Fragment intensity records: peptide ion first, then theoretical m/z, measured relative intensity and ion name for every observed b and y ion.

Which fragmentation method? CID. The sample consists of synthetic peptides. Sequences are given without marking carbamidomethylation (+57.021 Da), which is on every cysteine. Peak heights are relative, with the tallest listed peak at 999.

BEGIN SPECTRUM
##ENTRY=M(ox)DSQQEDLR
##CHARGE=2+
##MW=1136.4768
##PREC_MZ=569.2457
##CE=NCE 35
175.119/124 "y1"
263.070/736 "b2"
288.203/632 "y2"
330.669/27 "y5 2+"
350.102/200 "b3"
394.698/66 "y6 2+"
403.230/825 "y3"
438.215/145 "y7 2+"
478.160/258 "b4"
532.273/897 "y4"
606.219/260 "b5"
660.331/831 "y5"
735.261/225 "b6"
788.390/579 "y6"
850.288/310 "b7"
875.422/999 "y7"
963.372/173 "b8"
990.449/187 "y8"
END SPECTRUM

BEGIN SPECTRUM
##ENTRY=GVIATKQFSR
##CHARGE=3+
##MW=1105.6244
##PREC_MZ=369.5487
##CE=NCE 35
131.579/2 "y2 2+"
157.097/370 "b2"
175.119/6 "y1"
270.181/197 "b3"
285.684/64 "b6 2+"
341.218/109 "b4"
409.219/92 "y3"
423.248/17 "b8 2+"
442.266/26 "b5"
466.764/76 "b9 2+"
475.775/999 "y8 2+"
525.309/2 "y9 2+"
537.278/95 "y4"
570.361/40 "b6"
665.373/1 "y5"
698.420/6 "b7"
766.421/1 "y6"
END SPECTRUM

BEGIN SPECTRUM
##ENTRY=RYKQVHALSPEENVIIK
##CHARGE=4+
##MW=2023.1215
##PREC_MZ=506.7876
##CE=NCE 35
147.113/18 "y1"
150.094/1 "b3 3+"
187.144/3 "y3 2+"
236.678/8 "y4 2+"
260.197/156 "y2"
293.700/38 "y5 2+"
295.168/2 "b7 3+"
320.172/2 "b2"
332.863/22 "b8 3+"
338.200/12 "b5 2+"
358.221/83 "y6 2+"
361.873/115 "b9 3+"
373.281/389 "y3"
394.224/232 "b10 3+"
406.730/12 "b6 2+"
442.248/23 "b7 2+"
448.267/8 "b3"
450.586/27 "y12 3+"
471.269/512 "y8 2+"
472.349/195 "y4"
480.253/15 "b12 3+"
514.785/19 "y9 2+"
518.267/285 "b13 3+"
526.295/7 "y14 3+"
542.307/999 "b9 2+"
571.327/9 "y10 2+"
576.325/12 "b4"
586.392/319 "y5"
590.833/27 "b10 2+"
606.845/17 "y11 2+"
623.347/9 "y16 3+"
626.679/212 "b16 3+"
655.354/527 "b11 2+"
675.375/36 "y12 2+"
675.394/36 "b5"
715.435/601 "y6"
719.875/171 "b12 2+"
776.897/278 "b13 2+"
826.431/202 "b14 2+"
844.477/52 "y7"
882.973/169 "b15 2+"
883.490/169 "b7"
941.530/11 "y8"
996.574/1 "b8"
1028.562/1 "y9"
1083.606/1 "b9"
END SPECTRUM

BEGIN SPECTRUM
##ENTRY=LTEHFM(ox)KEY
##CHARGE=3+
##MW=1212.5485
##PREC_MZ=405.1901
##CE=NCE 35
182.081/44 "y1"
215.139/68 "b2"
241.124/5 "b4 2+"
311.124/3 "y2"
314.658/7 "b5 2+"
344.182/2 "b3"
367.165/41 "y5 2+"
388.176/2 "b6 2+"
435.694/58 "y6 2+"
439.219/8 "y3"
452.223/3 "b7 2+"
481.241/10 "b4"
500.216/326 "y7 2+"
516.745/23 "b8 2+"
550.740/999 "y8 2+"
586.254/8 "y4"
628.309/34 "b5"
733.323/18 "y5"
775.344/1 "b6"
870.381/3 "y6"
END SPECTRUM